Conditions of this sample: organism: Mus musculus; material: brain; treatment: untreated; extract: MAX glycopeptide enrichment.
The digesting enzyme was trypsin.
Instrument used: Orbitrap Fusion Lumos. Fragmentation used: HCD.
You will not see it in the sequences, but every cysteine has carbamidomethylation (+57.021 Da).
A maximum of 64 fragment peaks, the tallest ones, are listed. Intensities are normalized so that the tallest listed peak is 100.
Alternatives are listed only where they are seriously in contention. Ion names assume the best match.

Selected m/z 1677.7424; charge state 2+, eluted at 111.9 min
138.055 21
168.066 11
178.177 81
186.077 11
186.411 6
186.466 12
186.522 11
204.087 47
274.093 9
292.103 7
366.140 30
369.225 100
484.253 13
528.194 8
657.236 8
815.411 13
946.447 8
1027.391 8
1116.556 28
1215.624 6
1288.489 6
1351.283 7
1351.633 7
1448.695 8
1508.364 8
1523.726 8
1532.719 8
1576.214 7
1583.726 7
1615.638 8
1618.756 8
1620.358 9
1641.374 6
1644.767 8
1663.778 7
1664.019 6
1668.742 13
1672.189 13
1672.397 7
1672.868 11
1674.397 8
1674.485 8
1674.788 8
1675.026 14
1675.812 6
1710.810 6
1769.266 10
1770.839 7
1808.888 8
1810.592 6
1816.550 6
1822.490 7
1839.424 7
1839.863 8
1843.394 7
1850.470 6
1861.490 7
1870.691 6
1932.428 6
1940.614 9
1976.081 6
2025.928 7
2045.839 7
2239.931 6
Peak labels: {"y3": 369.225, "y4": 484.253, "y7": 815.411, "y8": 946.447, "b9": 1027.391, "y10": 1116.556, "y11": 1215.624, "b11": 1288.489, "p-H2O++": 1668.742}
Candidates, best first:
1. GFAFDCDDVNFTTDNLCFVGLMSMIDPPR	0.90
Calculated monoisotopic mass: 3353.4501 Da
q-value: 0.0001
Order taken from the database: G1-V9, N10-F11, T12-F18, G20-L21, S23-I25, P27-R29